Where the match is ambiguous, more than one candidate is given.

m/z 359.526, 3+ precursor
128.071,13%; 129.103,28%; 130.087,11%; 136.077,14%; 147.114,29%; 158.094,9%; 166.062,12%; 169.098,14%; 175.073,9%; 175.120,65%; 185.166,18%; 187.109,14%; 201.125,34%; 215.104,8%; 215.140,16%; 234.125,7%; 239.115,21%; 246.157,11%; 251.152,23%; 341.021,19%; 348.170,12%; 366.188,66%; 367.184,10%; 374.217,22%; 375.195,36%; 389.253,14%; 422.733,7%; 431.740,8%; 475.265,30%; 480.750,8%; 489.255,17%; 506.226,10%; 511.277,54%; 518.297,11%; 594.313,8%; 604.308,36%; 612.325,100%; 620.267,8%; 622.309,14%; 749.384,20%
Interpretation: VDLHTHQAR (high)
Backbone bonds with an ion: 8 of 8; Measured neutral mass: 1075.556 Da; Order not shown by the fragments: none
Marked peaks: y1 +R at 175.120, y2 +A at 246.157, y3 +Q at 374.217, y4 +H at 511.277, y5 +T at 612.325, y6 +H at 749.384, y6++ at 375.195, y7++ +L at 431.740, y8++ +D at 489.255, b2 +VD at 215.104, y1-NH3 at 158.094, y5-H2O at 594.313, y6-H2O++ at 366.188, y7-H2O++ at 422.733, a2 at 187.109, internal HT at 239.115, internal LH at 251.152

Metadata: The specimen is from Bombyx mori. Recorded for this sample: material: whole animal; time: egg, freshly laid (white); stage: egg. Proteins were proteolysed with trypsin. Acquisition details: instrument Orbitrap Exploris 480, fragmentation HCD.